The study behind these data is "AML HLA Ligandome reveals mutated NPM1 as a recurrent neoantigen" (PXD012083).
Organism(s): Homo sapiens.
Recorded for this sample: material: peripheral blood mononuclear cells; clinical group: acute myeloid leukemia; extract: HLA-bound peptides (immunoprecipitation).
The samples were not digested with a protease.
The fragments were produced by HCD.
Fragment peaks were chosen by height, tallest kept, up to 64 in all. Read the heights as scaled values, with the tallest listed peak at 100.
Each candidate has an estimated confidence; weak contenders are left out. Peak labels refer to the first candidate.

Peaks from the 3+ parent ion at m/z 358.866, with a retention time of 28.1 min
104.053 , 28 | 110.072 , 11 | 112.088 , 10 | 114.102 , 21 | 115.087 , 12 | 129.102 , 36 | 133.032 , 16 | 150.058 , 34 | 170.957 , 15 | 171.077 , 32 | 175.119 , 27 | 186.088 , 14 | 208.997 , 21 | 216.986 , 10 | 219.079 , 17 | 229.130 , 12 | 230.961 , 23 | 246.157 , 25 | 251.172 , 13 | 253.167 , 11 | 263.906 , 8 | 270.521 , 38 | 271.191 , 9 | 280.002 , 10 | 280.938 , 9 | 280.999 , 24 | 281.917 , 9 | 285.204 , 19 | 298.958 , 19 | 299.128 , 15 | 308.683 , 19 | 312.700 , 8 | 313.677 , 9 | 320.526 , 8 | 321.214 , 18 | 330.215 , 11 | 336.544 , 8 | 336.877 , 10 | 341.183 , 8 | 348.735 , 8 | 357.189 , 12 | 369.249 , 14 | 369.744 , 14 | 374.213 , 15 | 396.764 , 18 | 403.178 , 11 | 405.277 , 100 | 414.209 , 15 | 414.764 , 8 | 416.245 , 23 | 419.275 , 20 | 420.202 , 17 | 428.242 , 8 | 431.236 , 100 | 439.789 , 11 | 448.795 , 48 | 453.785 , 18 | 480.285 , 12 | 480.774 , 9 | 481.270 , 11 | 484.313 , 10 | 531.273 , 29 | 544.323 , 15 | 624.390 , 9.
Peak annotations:
y1 +R	175.119
y2 +A	246.157
y3 +Q	374.213
y4 +G	431.236
y5 +I	544.323
y7 2+ +RK	414.764
y8 2+ +M	480.285
y8 3+	320.526
b3 +DMR	403.178
b4 +K	531.273
y2-NH3	229.130
y3-NH3	357.189
y4-NH3	414.209
b5-H2O 2+	313.677
a2	219.079
internal-MRK	416.245
M immonium	104.053
R-NH3 immonium	112.088
Peptide matches:
- DMRKIGQAR (high)
Chemical formula: C43H79N17O13S | Explained intensity: 31% | Source protein: Pre-mRNA-processing factor 6 (PRPF6, O94906) | Protein positions: 239-247 | Species: Homo sapiens | Measured neutral mass: 1073.576 Da